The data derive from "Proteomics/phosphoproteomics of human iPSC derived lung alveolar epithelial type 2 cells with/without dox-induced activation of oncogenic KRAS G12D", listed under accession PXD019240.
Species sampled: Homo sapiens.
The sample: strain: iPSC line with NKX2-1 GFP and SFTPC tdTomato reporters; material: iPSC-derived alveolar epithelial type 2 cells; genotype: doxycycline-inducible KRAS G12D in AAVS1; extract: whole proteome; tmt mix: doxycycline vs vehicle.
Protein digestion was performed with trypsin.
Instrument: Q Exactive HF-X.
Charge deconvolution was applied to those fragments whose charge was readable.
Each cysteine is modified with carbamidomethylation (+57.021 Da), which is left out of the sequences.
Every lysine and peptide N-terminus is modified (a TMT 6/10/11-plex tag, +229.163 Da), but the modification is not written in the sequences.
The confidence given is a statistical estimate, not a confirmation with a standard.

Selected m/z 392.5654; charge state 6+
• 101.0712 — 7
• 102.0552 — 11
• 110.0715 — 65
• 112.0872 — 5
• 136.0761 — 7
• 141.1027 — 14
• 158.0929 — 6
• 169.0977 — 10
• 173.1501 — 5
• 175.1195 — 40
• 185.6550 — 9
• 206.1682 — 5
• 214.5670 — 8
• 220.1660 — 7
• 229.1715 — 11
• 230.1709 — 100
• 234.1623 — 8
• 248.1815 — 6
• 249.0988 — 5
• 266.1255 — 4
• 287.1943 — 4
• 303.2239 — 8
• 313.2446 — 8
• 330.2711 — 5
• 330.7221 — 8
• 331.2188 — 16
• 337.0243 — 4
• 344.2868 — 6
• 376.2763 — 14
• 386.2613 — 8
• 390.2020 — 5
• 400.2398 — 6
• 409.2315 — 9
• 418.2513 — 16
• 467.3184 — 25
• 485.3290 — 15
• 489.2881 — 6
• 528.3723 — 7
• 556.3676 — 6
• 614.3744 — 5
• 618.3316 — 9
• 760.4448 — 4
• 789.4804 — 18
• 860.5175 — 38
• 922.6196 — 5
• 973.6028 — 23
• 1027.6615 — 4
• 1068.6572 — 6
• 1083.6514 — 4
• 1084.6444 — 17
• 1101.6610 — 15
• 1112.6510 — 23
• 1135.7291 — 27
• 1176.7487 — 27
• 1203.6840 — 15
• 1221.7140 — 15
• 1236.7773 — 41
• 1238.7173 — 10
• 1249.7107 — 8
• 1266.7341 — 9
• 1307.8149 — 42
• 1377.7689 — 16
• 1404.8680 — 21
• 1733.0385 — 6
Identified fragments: y(1) +R = 175.1195, y(3)(2+) +QK = 330.7221, y(4) +E = 789.4804, y(5) +A = 860.5175, y(6) +L = 973.6028, y(7) +Q = 1101.6610, y(8) +H = 1238.7173, y(10) +HK = 1733.0385, b(1) +T = 331.2188, b(2) +S = 418.2513, b(3) +A = 489.2881, b(4) +E = 618.3316, b(6) +HK = 1112.6510, b(7) +H = 1249.7107, b(8) +Q = 1377.7689, y(1)-NH3 = 158.0929, y(7)-H2O = 1083.6514, y(7)-NH3 = 1084.6444, b(2)-H2O = 400.2398, a(1) = 303.2239, a(7) = 1221.7140, int. HQ = 266.1255, int. HKHQ = 760.4448, immonium Q = 101.0712, immonium E = 102.0552, immonium H = 110.0715, immonium R-NH3 = 112.0872, tag ion = 230.1709
Peptide: TSAEHKHQLAEQKR
Confidence: 0.99
Competing matches: none found
Elemental formula: C93[13C]12H175N28[15N]3O29
Calculated mass: 2349.3486 Da
Matched intensity: 55%
Bonds covered: 11 of 13
Species: Homo sapiens
Observed mass: 2349.349 Da
Order taken from the database: H5-K6, Q12-K13